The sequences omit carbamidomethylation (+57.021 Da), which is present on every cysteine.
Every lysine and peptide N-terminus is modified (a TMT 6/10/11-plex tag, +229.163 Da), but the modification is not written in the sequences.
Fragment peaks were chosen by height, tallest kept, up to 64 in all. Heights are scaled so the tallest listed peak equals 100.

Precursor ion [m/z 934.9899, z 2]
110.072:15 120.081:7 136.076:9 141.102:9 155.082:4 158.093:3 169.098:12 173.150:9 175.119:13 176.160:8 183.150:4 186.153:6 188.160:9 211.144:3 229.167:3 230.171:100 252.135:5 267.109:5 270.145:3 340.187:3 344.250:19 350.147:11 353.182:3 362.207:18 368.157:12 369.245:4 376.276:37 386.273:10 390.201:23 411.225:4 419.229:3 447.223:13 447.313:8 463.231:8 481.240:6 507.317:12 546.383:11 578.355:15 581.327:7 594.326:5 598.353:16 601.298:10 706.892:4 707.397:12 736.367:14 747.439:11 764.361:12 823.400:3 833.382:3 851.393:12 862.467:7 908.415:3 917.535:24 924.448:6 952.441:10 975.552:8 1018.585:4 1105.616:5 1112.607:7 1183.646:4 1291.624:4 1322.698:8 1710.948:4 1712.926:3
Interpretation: CGPGYSTPLEAMK (confidence 99%)
Chemical formula: C76[13C]8H135N17[15N]2O24S2
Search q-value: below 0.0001
Precursor neutral mass: 1867.965 Da
Order not shown by the fragments: P3-G4, P8-L9
Fragment assignments: 136.076 -> imm. Y | 230.171 -> tag ion | 340.187 -> PLE internal | 362.207 -> a1 | 376.276 -> y1 | 390.201 -> b1 | 411.225 -> PLEA internal | 419.229 -> a2 | 447.223 -> b2 | 507.317 -> y2 | 578.355 -> y3 | 601.298 -> b4 | 707.397 -> y4 | 736.367 -> a5 | 764.361 -> b5 | 823.400 -> a6 | 833.382 -> b6-18 | 851.393 -> b6 | 917.535 -> y6 | 924.448 -> a7 | 952.441 -> b7 | 1018.585 -> y7 | 1105.616 -> y8 | 1291.624 -> b10

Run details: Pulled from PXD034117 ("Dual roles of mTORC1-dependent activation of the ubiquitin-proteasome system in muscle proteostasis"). Organism(s): Mus musculus. The sample: material: skeletal muscle. Proteins were subjected to digestion with trypsin. Note that the instrument was Q Exactive HF.